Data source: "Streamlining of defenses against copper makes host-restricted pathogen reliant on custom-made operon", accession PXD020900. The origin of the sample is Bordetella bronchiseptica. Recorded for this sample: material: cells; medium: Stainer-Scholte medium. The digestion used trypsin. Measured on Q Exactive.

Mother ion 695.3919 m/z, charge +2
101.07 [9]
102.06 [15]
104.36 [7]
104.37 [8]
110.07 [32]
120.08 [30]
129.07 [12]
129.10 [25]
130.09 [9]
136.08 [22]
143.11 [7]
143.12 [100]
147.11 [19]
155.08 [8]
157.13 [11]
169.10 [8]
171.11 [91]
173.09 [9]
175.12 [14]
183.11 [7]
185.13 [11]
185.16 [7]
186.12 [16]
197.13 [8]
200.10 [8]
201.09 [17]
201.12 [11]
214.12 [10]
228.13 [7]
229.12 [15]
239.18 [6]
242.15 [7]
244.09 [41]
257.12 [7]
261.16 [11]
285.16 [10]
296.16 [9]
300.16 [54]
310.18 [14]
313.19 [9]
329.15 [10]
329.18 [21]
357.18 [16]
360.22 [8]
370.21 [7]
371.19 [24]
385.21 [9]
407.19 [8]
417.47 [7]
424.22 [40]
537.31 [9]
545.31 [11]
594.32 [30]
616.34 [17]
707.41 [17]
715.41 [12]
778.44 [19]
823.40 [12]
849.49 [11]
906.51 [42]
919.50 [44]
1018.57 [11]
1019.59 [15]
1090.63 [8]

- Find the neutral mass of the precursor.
  By the relation M = (m/z − 1.00728) × 2, M is 1388.769 Da.

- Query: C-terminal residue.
  Lysine [K].

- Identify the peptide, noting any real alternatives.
  AVEALGAALGINYK - near certain

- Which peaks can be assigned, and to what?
  101.07 is int. GA-28 | 102.06 is Imm-E | 129.07 is int. GA | 129.10 is y1-18 | 130.09 is y1-17 | 136.08 is Imm-Y | 143.12 is a2 | 147.11 is y1 | 157.13 is int. AL-28 | 171.11 is b2 | 173.09 is int. EA-28 | 185.13 is int. AL | 200.10 is int. GAA | 201.09 is int. EA | 201.12 is int. VE-28 | 228.13 is int. IN | 229.12 is int. VE | 242.15 is int. ALG | 285.16 is int. GIN | 300.16 is b3 | 310.18 is y2 | 313.19 is int. ALGA | 371.19 is b4 | 407.19 is y3-17 | 424.22 is y3 | 537.31 is y4 | 594.32 is y5 | 707.41 is y6 | 778.44 is y7 | 849.49 is y8 | 906.51 is y9 | 1019.59 is y10 | 1090.63 is y11

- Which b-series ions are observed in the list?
  b2, b3 and b4.

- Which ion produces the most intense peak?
  Ion a2 is the peak at m/z 143.12: the first 2 residues (AV), charge 1+, minus CO.

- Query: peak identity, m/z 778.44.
  You are looking at y7 at m/z 778.44, which corresponds to the last 7 residues (ALGINYK), charge 1+.

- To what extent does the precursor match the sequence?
  Theoretical m/z 695.3905; mass error +2.1 ppm.